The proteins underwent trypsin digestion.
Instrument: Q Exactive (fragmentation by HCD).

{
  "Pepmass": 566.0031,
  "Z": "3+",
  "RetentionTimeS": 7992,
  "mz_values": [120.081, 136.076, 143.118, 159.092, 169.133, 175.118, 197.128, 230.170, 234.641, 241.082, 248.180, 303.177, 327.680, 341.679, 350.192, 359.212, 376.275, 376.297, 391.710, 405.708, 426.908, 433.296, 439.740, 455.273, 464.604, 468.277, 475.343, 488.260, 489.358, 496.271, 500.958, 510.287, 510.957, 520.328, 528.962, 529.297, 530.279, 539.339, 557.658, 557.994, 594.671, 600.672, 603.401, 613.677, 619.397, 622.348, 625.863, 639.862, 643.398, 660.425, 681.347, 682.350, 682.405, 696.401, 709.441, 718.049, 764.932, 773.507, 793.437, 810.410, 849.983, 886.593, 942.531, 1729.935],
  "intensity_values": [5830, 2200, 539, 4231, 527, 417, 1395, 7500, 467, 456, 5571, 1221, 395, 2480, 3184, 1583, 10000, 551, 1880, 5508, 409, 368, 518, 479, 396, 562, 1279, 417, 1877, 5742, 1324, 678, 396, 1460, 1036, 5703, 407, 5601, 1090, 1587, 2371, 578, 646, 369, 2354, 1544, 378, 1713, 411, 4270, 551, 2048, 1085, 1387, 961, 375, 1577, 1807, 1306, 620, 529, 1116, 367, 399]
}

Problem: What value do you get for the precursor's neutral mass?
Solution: The calculation (m/z − 1.00728) × 3 returns 1694.987 Da.

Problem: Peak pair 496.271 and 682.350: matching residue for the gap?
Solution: The gap equals 186.079 and corresponds to tryptophan (W), which has a residue mass of 186.079.

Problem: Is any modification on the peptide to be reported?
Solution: Reportable modification: yes; a TMT 6/10/11-plex tag on the N-terminus and a TMT 6/10/11-plex tag on K10.

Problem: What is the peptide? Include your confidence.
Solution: (tmt)-EHWQLLGNLK(tmt)
Estimated confidence: 99%
Competing matches: none found

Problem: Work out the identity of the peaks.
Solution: 159.092 [W immonium]; 230.170 [intact tag]; 341.679 [b3^2+]; 359.212 [b1]; 376.275 [y1]; 405.708 [b4^2+]; 468.277 [a2]; 489.358 [y2]; 496.271 [b2]; 603.401 [y3]; 643.398 [y4-NH3]; 660.425 [y4]; 682.350 [b3]; 773.507 [y5]; 810.410 [b4]; 886.593 [y6]

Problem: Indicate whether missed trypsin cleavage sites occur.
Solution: No.

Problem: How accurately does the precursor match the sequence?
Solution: Calculated m/z 566.0031 implies an error of +0.1 ppm.